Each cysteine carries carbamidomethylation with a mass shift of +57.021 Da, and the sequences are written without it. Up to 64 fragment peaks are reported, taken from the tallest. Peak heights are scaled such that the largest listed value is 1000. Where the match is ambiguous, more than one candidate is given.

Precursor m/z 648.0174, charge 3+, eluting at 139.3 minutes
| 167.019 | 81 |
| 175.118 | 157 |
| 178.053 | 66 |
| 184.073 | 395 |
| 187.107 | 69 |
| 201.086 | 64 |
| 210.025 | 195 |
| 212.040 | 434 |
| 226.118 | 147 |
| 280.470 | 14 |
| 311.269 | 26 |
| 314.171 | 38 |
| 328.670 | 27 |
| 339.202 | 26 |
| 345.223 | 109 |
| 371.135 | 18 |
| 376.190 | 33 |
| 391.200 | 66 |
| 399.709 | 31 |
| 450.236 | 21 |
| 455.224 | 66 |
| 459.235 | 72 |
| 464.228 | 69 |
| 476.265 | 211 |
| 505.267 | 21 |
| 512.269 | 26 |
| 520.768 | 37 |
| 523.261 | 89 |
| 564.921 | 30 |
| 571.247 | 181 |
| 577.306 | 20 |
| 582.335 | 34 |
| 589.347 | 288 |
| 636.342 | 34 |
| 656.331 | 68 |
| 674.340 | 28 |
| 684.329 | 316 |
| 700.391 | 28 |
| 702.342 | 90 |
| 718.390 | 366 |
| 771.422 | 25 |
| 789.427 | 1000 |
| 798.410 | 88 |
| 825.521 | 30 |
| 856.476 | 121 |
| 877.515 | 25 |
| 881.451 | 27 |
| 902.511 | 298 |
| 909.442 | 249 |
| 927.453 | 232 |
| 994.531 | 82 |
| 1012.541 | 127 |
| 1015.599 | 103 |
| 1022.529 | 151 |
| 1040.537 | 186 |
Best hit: ETDSRIPQLIAEIMGLR
Chance of being right: 99%
Modifications: none
Molecular formula: C83H144N24O27S
Theoretical neutral mass: 1941.0353 Da
Explained intensity: 70%
Cleavages seen: 10 of 16
Protein match: Leucine-rich repeat-containing protein DDB_G0290503 isoform X1 (LOC106569441, A0ABM3CUI0)
Organism: Salmo salar
Observed mass: 1941.030 Da
Residues whose order the peaks leave open: E1-T2, D3-I6, P7-Q8, G15-L16
Ions assigned: 789.427 -> y7 | 718.390 -> y6 | 684.329 -> b6-H2O | 902.511 -> y8 | 589.347 -> y5 | 909.442 -> b8-H2O | 927.453 -> b8 | 476.265 -> y4 | 1040.537 -> b9 | 571.247 -> b5-H2O | 175.118 -> y1 | 1022.529 -> b9-H2O | 226.118 -> internal-PQ | 1012.541 -> a9 | 856.476 -> y15 2+ | 345.223 -> y3 | 1015.599 -> y9 | 702.342 -> b6 | 459.235 -> y4-NH3 | 464.228 -> b8 2+ | 455.224 -> b8-H2O 2+ | 391.200 -> b7-H2O 2+ | 201.086 -> internal-AE | 314.171 -> internal-IAE | 520.768 -> b9 2+ | 339.202 -> internal-IPQ | 771.422 -> y7-H2O | 577.306 -> b10 2+

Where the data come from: The sample was obtained from Salmo salar. The sample: material: blood plasma. Digest: trypsin. The data come from Q Exactive.